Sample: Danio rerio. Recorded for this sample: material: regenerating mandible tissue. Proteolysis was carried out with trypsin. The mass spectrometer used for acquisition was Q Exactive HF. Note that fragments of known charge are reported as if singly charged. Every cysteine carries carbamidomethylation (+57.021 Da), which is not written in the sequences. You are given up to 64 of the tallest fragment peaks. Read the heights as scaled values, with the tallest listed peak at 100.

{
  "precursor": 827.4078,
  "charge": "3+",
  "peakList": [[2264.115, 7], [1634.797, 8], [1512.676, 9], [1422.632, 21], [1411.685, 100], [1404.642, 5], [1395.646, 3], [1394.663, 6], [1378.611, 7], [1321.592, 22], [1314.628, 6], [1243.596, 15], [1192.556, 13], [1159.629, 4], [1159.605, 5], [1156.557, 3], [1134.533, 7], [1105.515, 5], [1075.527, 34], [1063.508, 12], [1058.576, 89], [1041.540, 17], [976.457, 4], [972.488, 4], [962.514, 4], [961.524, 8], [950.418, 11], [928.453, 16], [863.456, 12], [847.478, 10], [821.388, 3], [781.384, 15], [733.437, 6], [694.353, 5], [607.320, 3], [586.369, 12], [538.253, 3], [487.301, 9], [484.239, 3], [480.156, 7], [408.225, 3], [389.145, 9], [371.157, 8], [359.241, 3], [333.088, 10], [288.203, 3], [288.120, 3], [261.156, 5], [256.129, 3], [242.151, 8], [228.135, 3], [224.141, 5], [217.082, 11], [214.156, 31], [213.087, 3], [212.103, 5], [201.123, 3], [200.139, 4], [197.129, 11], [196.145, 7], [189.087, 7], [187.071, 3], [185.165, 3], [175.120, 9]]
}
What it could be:
#1 SEAFTREELEETPNNFVQAIR | 0.99
Modified residues: none; Formula: C107H166N30O38; Calculated mass: 2479.1979 Da; Matched intensity: 43%; Source protein: Uncharacterized protein isoform X1 (si:rp71-15k1.1, A0AC58HXE2); Location: 455-475; Organism: Danio rerio
Identified fragments:
175.120,y1
288.203,y2
359.241,y3
487.301,y4
586.369,y5
733.437,y6
847.478,y7
961.524,y8
1058.576,y9
1159.629,y10
2264.115,y19
217.082,b2
288.120,b3
821.388,b7
950.418,b8
1063.508,b9
1192.556,b10
1321.592,b11
1422.632,b12
1041.540,y9-NH3
1404.642,b12-H2O
189.087,a2
200.139,internal-VQ-CO
212.103,internal-PN
228.135,internal-VQ